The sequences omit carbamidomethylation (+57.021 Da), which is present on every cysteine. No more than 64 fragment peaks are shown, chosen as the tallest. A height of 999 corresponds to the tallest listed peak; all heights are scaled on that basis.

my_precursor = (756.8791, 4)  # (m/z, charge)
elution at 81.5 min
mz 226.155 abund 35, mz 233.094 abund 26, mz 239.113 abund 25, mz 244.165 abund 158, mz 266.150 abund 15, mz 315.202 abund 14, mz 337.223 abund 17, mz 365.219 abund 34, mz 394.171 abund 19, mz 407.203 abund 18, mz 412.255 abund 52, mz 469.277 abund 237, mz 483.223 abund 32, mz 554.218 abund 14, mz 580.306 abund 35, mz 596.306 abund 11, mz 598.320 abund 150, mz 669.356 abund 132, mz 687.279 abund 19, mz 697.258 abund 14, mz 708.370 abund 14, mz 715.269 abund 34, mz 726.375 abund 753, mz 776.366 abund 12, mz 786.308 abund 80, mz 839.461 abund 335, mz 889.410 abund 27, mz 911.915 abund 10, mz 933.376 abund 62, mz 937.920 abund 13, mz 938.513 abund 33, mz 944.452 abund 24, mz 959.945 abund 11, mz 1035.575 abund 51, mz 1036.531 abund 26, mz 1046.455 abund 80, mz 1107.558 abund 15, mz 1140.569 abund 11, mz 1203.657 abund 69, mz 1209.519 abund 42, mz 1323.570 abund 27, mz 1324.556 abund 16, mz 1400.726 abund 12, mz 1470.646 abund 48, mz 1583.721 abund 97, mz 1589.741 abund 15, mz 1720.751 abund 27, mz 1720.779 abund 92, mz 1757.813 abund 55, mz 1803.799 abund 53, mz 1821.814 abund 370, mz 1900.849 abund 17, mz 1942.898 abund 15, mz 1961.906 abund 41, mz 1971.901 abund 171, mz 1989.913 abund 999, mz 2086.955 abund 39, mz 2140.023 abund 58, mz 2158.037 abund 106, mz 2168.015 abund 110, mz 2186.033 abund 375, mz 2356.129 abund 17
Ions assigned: 244.165 y2 +PK | 315.202 y3 +A | 412.255 y4 +P | 469.277 y5 +G | 598.320 y6 +E | 669.356 y7 +A | 726.375 y8 +G | 839.461 y9 +L | 1035.575 y11 +PV | 1203.657 y13 +PA | 233.094 b2 +TM | 715.269 b6 | 786.308 b7 +A | 933.376 b8 +F | 1046.455 b9 +L | 1209.519 b10 +Y | 1323.570 b11 +N | 1470.646 b12 +F | 1583.721 b13 +L | 1720.779 b14 +H | 1821.814 b15 +T | 959.945 b16++ +P | 1989.913 b17 +A | 2086.955 b18 +P | 2186.033 b19 +V | 2356.129 b21 +LG | 226.155 y2-H2O | 580.306 y6-H2O | 708.370 y8-H2O | 697.258 b6-H2O | 1803.799 b15-H2O | 1900.849 b16-H2O | 1971.901 b17-H2O | 2168.015 b19-H2O | 687.279 a6 | 1961.906 a17 | 2158.037 a19 | 239.113 int. TH | 266.150 int. PAP | 365.219 int. PAPV | 407.203 int. HTPA
Proposed sequence: TMEDTHAFLYNFLHTPAPVLGAEGPAPK
Match probability: 99%
Elemental formula: C139H206N34O40S
Calculated monoisotopic mass: 3023.4851 Da
Error: +0.7 ppm
Cleavages seen: 22 of 27
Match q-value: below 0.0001
Protein's organism: Sordaria macrospora
Neutral mass: 3023.487 Da
Residues the ladder does not order: T1-M2, E3-H6, P27-K28

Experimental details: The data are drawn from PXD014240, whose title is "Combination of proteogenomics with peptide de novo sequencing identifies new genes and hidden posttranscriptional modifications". The sample comes from Sordaria macrospora. The sample: strain: R19027 (wild type); genotype: wild type; genome: PRJNA391581; material: mycelium; time: 7 days; medium: BMM liquid medium; method: trypsin digestion, pH 8. The protein sample was treated with trypsin for digestion.